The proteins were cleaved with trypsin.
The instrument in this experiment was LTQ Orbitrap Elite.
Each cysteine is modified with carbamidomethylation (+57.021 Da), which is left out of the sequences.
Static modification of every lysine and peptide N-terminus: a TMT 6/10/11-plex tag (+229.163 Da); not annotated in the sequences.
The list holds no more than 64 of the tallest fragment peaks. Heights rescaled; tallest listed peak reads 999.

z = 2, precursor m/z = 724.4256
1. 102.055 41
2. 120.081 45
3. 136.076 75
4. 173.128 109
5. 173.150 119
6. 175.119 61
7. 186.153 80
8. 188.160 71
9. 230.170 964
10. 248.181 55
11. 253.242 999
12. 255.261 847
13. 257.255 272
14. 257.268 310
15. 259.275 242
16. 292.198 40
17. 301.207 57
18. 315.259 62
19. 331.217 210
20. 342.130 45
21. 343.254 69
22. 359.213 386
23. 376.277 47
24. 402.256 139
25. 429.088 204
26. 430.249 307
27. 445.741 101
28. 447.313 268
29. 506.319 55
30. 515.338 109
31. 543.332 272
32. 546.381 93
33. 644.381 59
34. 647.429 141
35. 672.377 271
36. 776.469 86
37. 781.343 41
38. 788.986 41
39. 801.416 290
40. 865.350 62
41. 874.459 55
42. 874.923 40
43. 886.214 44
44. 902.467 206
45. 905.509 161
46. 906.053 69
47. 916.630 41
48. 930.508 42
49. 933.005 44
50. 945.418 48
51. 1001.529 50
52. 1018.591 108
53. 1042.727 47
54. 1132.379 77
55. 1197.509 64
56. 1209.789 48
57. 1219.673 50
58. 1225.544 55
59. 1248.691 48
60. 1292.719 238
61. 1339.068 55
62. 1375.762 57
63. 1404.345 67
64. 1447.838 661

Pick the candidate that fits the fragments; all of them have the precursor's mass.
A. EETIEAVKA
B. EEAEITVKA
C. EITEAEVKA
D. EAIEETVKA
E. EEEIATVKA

D, sequence EAIEETVKA.

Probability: 99%
Explained peaks: 102.055: imm(E) | 230.170: whole tag | 331.217: a1 | 359.213: b1 | 402.256: a2 | 430.249: b2 | 447.313: y2 | 515.338: a3 | 543.332: b3 | 546.381: y3 | 644.381: a4 | 647.429: y4 | 672.377: b4 | 776.469: y5 | 801.416: b5 | 902.467: b6 | 905.509: y6 | 1001.529: b7 | 1018.591: y7 | 1447.838: prec